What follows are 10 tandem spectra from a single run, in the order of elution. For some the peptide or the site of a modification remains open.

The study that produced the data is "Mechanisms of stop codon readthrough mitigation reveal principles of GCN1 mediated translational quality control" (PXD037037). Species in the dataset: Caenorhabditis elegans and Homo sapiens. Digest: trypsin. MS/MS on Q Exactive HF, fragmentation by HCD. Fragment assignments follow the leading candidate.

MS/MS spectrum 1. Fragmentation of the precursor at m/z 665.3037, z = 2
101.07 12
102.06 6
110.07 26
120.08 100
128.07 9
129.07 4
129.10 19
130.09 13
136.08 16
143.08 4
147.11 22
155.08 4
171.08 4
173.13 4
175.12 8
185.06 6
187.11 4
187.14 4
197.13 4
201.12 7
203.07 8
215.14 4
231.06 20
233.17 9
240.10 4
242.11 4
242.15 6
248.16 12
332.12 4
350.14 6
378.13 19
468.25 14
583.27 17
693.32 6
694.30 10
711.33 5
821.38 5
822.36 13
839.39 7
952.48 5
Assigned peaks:
147.11 y1 +K
248.16 y2 +T
468.25 y4 +GY
583.27 y5 +N[Deamidated]
711.33 y6 +Q
839.39 y7 +Q
952.48 y8 +L
231.06 b2 +DD
378.13 b3 +F
129.10 y1-H2O
130.09 y1-NH3
693.32 y6-H2O
694.30 y6-NH3
821.38 y7-H2O
822.36 y7-NH3
203.07 a2
350.14 a3
242.15 LQ internal
101.07 Q immonium
120.08 F immonium
136.08 Y immonium
Best hit: DDFLQQN[Deamidated]GYTK (prob. 0.99)

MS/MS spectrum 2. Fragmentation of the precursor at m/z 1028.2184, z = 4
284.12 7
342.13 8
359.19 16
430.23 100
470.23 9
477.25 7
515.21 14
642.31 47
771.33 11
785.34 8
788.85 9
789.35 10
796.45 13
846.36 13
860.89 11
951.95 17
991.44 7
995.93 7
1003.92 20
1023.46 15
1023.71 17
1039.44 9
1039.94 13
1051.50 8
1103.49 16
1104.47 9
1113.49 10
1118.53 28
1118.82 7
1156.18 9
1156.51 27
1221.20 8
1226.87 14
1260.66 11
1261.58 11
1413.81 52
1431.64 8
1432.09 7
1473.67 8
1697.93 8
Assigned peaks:
430.23 y4
642.31 y6 +PD
1118.53 y10
951.95 y16++
1051.50 y18++ +AK
470.23 b4
771.33 b6 +WD
788.85 b12++
846.36 b13++ +D
1003.92 b16++ +AED
1039.44 b17++ +A
1103.49 b18++ +K
1156.18 b28+++
1226.87 b30+++ +PD
1023.46 precursor-NH3++++
284.12 PDA internal
342.13 PED internal
477.25 PEHI internal
789.35 b12++ iso1
1023.71 precursor-NH3++++ iso1
1039.94 b17++ iso1
1156.51 b28+++ iso1
Best hit: KPEDWDEREYIDDAEDAKPEDWEKPEHIPDPDAK with an M+2 precursor (prob. 0.90)

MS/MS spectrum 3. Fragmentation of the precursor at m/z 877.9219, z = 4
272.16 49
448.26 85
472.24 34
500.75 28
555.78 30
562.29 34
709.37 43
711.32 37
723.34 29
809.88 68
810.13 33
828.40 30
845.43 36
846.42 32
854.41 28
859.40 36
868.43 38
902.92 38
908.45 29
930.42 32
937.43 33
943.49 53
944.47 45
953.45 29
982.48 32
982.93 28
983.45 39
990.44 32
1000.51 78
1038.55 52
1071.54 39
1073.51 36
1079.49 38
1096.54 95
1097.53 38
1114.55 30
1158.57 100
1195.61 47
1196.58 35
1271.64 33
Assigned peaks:
448.26 y4
562.29 y5 +N
709.37 y6 +F
846.42 y7 +H
943.49 y8 +P
472.24 y8++
1000.51 y9 +G
500.75 y9++
1071.54 y10 +A
1158.57 y11 +S
1271.64 y12 +I
953.45 y18++
272.16 b3 +GLT
Best hit: GLTPGLHGFHVHQYGDSTNGC[Carbamidomethyl]ISAGPHFNPFGK with an M+2 precursor (prob. 0.85)

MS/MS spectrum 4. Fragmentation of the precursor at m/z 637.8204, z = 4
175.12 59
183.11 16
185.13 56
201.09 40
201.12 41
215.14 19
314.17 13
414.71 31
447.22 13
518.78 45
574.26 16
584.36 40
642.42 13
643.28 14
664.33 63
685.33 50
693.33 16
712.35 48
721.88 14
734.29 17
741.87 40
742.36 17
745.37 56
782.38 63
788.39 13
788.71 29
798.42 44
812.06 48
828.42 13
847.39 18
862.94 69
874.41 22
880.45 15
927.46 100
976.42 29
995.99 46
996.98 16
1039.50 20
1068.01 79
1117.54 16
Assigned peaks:
175.12 y1 +R
880.45 y7
518.78 y8++ +R
685.33 y11++ +SMD
741.87 y12++ +I
798.42 y13++ +L
862.94 y14++ +E
927.46 y15++ +E
995.99 y16++ +H
664.33 y16+++
1039.50 y17++ +S
1068.01 y18++ +G
712.35 y18+++
1117.54 y19++ +V
745.37 y19+++
788.39 y20+++ +E
812.06 y21+++ +A
185.13 b2 +IA
314.17 b3 +E
183.11 IS-H2O internal
201.09 AE internal
201.12 IS internal
Best hit: IAEVGSHEELISMDREYSNLVR with an M+1 precursor (prob. 0.99)

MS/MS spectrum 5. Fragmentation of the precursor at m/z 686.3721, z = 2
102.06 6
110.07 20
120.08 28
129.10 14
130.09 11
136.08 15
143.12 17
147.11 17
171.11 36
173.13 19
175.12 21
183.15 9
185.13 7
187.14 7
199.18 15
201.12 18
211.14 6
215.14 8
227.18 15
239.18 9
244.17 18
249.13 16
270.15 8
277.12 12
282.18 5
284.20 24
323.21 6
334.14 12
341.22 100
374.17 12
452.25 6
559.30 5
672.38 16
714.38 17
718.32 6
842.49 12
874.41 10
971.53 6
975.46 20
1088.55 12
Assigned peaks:
147.11 y1 +K
244.17 y2 +P
341.22 y3 +P
714.38 y6 +PFE
874.41 y7 +C[Carbamidomethyl]
975.46 y8 +T
1088.55 y9 +L
171.11 b2 +VA
284.20 b3 +I
129.10 y1-H2O
130.09 y1-NH3
323.21 y3-H2O
452.25 y4-H2O
143.12 a2
185.13 AI internal
187.14 LT-CO internal
199.18 IL-CO internal
215.14 LT internal
227.18 IL internal
277.12 FE internal
374.17 PFE internal
102.06 E immonium
120.08 F immonium
Best hit: VAILTC[Carbamidomethyl]PFEPPK (prob. 0.99)

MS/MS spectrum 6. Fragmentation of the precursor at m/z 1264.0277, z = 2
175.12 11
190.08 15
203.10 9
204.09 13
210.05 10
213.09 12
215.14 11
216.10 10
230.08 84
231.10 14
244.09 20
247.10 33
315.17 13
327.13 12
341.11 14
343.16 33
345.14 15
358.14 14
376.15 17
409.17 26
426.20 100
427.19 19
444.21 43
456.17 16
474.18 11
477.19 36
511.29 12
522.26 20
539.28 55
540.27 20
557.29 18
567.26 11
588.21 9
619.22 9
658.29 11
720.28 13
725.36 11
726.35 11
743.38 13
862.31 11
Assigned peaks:
190.08 y2 +GN
247.10 y3 +G
376.15 y4 +E
477.19 y5 +T
720.28 y7 +NE
230.08 b2 +DN
343.16 b3 +L
444.21 b4 +T
557.29 b5 +L
358.14 y4-H2O
426.20 b4-H2O
539.28 b5-H2O
725.36 b6-H2O
726.35 b6-NH3
315.17 a3
203.10 ET-CO internal
213.09 ET-H2O internal
215.14 LT internal
216.10 NE-CO internal
231.10 ET internal
244.09 NE internal
327.13 NET-H2O internal
345.14 NET internal
474.18 NETE internal
Best hit: DNLTLWTSDAATDDTDANETEGGN with an M+1 precursor (prob. 0.90)

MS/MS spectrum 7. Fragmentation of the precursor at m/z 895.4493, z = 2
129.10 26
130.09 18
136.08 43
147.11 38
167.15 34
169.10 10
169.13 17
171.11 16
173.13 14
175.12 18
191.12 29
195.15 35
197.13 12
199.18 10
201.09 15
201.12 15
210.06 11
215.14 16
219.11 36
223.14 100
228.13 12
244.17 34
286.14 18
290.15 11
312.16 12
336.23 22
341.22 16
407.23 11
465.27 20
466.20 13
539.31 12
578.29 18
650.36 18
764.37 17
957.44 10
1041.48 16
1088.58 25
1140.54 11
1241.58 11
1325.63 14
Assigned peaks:
147.11 y1 +K
1088.58 y10
171.11 b2 +AV
286.14 b3 +D
129.10 y1-H2O
130.09 y1-NH3
Best hit: AVDLC[Carbamidomethyl]AAPGSWSQVLSK with an M+1 precursor (prob. 0.25)

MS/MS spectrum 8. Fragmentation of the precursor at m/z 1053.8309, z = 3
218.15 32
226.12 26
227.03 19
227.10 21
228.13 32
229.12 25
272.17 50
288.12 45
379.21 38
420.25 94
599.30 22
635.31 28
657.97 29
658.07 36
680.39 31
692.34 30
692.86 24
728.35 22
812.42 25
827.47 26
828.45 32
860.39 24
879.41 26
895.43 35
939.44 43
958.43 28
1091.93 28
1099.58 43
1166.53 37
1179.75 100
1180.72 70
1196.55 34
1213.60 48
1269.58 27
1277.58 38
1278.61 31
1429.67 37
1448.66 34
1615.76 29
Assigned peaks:
218.15 y2 +AK
420.25 y4 +TT
680.39 y6 +FI
827.47 y7 +F
1099.58 y10 +GSQ
1429.67 y13 +DTN
1615.76 y15 +GE
379.21 b3 +LQH
599.30 b5 +YG
939.44 b8 +PGW
1269.58 b11-NH3
Best hit: LQHYGPGWLSM[Oxidation]ANAGEDTNGSQFFITTAK with an M+2 precursor (prob. 0.85)

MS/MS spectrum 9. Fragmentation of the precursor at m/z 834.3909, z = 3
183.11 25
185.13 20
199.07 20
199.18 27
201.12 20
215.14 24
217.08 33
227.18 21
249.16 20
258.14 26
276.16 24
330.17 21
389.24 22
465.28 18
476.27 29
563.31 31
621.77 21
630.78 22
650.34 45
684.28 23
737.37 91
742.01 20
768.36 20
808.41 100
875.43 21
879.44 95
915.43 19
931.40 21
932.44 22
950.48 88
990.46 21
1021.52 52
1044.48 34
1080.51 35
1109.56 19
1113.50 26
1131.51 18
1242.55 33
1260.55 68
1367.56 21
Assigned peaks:
276.16 y2 +EK
389.24 y3 +L
476.27 y4 +S
563.31 y5 +S
650.34 y6 +S
737.37 y7 +S
808.41 y8 +A
879.44 y9 +A
950.48 y10 +A
1021.52 y11 +A
1367.56 b11
684.28 b11++
1113.50 b21++
258.14 y2-H2O
183.11 SL-H2O internal
185.13 LA internal
199.07 ES-H2O internal
201.12 SL internal
217.08 ES internal
330.17 SEL internal
Best hit: LC[Carbamidomethyl]YVAH[Oxidation]DFESELAAAASSSSLEK (prob. 0.65)

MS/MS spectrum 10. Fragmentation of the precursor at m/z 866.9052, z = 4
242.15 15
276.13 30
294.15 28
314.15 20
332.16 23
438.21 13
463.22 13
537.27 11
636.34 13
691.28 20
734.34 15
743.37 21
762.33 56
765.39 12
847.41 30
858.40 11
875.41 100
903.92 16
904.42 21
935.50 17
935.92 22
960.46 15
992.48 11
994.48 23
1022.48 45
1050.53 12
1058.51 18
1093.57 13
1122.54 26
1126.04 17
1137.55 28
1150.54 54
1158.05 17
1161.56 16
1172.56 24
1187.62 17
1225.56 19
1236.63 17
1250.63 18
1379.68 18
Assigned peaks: nothing assigned
Best hit: no reliable match